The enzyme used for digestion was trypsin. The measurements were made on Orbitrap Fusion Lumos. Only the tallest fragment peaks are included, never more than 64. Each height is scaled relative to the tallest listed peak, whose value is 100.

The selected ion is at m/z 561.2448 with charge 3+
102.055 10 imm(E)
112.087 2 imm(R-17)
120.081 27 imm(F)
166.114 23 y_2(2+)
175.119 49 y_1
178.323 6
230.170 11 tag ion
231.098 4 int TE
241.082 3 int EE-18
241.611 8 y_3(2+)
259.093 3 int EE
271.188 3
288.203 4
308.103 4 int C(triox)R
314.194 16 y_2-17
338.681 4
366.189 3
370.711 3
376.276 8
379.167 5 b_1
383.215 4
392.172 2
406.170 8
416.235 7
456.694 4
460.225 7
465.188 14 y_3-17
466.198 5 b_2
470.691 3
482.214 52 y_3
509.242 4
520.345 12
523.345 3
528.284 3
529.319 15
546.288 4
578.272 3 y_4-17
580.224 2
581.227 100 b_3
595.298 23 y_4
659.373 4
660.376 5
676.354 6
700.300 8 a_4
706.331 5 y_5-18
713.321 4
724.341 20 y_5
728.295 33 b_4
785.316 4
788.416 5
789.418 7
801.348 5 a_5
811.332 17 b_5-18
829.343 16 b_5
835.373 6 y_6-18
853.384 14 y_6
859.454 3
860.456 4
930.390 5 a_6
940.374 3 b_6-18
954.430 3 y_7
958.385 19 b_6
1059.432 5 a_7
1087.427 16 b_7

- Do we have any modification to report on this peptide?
  Affirmative: a TMT 6/10/11-plex tag on the N-terminus, methylthio (MMTS) blocking on C1 and trioxidation on C9.

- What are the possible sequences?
  (tmt)-C(mmts)SDFTEEIC(triox)RR - very likely

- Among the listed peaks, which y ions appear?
  y1, y2, y3, y4, y5, y6 and y7.

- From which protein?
  Isocitrate dehydrogenase [NAD] subunit alpha, mitochondrial (Idh3a, Q9D6R2), residues 351 to 361.

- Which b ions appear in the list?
  b1, b2, b3, b4, b5, b6 and b7.